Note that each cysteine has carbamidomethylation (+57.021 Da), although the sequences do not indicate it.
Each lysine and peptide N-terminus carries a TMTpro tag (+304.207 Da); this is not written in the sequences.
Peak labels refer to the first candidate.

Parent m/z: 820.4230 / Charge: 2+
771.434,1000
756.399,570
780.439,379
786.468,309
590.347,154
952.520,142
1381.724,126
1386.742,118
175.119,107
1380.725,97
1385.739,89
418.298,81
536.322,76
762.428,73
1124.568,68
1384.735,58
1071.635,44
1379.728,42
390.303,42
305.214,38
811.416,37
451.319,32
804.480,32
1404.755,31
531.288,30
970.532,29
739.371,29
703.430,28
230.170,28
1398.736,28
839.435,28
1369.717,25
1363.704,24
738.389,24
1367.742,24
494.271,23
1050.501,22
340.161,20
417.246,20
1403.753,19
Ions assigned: 175.119 [y1 +R], 417.246 [y3 +LE], 531.288 [y4 +N], 756.399 [y6 +PQ], 1050.501 [y8 +LT[Phospho]], 418.298 [b1 +I], 590.347 [b3 +GD], 703.430 [b4 +L], 738.389 [y6-H2O], 739.371 [y6-NH3], 839.435 [y7-H3PO4], 952.520 [y8-H3PO4], 1124.568 [y10-H3PO4], 786.468 [b5-H3PO4], 1367.742 [b10-H3PO4], 390.303 [a1], 771.434 [precursor-H3PO4^2], 811.416 [precursor-H2O^2], 340.161 [internal PQN], 305.214 [tag ion]
ID: IGDLT[Phospho]PQNLER, 99%
Mods: phosphorylation on T5
Chemical formula: C61[13C]7H116N17[15N]2O25P
Theoretical neutral mass: 1638.8303 Da
Precursor error: +0.7 ppm
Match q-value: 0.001
From protein: Zinc finger protein 292 (ZNF292, O60281)

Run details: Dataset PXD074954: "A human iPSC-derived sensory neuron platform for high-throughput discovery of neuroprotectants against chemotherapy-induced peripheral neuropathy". The sample comes from Homo sapiens. Sample conditions: run type: fraction series; extract: Fe-NTA phosphopeptide enrichment; fraction: 11. enzyme=trypsin. Peptides were fragmented with HCD and the spectra were recorded on Orbitrap Ascend.